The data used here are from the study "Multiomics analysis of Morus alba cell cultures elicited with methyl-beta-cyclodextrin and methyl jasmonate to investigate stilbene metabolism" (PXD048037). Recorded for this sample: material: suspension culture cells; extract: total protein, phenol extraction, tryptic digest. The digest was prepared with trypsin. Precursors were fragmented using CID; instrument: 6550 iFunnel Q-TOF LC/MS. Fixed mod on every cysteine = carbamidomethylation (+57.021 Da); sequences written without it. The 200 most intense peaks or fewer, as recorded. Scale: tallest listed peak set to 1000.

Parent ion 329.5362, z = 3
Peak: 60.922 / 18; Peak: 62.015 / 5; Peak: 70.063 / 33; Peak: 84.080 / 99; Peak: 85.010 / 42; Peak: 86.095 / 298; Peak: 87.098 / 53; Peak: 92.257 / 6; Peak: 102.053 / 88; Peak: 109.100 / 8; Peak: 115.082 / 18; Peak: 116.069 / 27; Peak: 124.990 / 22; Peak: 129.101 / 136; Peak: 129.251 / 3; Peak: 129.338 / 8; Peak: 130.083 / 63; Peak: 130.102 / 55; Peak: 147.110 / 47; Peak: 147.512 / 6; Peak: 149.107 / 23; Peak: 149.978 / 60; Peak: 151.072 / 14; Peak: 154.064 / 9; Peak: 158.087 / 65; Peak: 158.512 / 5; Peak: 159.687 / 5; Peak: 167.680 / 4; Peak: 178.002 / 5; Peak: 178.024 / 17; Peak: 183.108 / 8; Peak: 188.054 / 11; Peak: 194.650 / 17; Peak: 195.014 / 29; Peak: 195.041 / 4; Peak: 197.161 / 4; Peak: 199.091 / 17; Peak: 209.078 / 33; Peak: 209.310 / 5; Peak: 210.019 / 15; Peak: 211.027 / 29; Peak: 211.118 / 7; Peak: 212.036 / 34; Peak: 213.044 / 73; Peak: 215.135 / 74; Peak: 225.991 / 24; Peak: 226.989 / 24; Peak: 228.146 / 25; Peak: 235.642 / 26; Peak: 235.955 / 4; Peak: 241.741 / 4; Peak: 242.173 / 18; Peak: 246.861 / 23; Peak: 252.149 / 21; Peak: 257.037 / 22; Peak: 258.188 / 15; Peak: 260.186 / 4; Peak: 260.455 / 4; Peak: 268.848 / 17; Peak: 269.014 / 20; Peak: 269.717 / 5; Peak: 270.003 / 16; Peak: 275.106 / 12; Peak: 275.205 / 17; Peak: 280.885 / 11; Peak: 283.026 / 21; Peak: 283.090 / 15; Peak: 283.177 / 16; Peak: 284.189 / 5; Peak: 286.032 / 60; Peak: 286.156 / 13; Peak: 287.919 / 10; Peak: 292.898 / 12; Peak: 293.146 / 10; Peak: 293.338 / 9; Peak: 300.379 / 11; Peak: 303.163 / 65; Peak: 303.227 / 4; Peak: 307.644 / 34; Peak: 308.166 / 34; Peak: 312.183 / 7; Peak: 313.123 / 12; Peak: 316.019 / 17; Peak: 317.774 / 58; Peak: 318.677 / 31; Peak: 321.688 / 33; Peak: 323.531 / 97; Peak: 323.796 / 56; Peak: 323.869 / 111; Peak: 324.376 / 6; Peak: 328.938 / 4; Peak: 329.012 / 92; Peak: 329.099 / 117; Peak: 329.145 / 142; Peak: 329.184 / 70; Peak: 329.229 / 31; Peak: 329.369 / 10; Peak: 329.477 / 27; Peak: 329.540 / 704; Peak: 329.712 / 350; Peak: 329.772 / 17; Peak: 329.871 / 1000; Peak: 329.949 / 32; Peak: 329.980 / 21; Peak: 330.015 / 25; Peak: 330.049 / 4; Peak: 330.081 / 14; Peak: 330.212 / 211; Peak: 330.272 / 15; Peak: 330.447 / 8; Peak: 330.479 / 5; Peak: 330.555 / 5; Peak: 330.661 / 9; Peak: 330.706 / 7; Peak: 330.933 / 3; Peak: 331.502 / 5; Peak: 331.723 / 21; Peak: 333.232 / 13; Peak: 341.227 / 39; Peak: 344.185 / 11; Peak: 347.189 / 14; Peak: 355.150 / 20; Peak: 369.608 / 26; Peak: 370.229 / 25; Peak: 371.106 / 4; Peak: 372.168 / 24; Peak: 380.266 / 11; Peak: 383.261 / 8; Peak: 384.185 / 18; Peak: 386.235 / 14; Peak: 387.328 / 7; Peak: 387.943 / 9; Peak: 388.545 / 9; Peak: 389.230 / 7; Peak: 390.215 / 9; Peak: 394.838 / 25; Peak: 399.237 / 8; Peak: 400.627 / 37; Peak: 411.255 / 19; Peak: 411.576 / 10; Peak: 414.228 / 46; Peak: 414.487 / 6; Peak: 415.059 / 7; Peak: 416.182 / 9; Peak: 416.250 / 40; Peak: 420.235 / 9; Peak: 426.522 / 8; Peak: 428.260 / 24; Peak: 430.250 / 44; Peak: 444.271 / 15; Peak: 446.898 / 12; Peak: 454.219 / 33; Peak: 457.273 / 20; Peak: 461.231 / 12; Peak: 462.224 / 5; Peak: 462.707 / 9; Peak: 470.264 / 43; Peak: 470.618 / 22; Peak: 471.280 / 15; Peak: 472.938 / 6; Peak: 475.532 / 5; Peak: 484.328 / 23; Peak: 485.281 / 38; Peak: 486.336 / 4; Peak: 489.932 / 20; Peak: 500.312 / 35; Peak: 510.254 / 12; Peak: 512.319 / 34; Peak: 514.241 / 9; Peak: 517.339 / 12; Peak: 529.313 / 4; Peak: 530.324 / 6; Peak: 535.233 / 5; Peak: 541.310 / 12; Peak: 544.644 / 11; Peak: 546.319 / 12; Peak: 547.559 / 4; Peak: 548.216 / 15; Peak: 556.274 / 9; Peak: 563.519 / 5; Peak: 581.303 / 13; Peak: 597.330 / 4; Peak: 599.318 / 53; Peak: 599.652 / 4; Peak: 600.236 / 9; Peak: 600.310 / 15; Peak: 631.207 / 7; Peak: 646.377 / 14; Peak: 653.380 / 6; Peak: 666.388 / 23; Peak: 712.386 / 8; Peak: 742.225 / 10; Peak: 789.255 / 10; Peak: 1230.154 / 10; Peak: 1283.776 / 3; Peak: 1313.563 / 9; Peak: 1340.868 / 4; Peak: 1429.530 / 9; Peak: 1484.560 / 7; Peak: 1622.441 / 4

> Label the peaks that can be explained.
y1 = 147.110 | y2 = 275.205 | y3²⁺ = 194.650 | y4 = 517.339 | y5 = 646.377 | b2 = 228.146 | b3 = 341.227 | b4 = 470.264 | b4²⁺ = 235.642 | b5 = 599.318 | b6 = 712.386 | y1-H2O = 129.101 | y4-NH3 = 500.312 | b2-NH3 = 211.118 | b5-H2O = 581.303 | prec-H2O³⁺ = 323.531 | prec-NH3³⁺ = 323.869 | prec³⁺ = 329.540 | int. RLE = 399.237 | immonium K-NH3 = 84.080 | immonium L/I = 86.095 | immonium L/I M+1 = 87.098

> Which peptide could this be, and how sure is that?
* ARLEELKK (0.98)

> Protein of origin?
peptidylprolyl isomerase (L484_025337, W9RQL9, Morus notabilis), residues 136 to 143 (not unique: other genes encoding it, 1).

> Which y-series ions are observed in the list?
y1, y2, y3, y4 and y5.

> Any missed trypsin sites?
The number of missed sites is 2: after R2 and K7.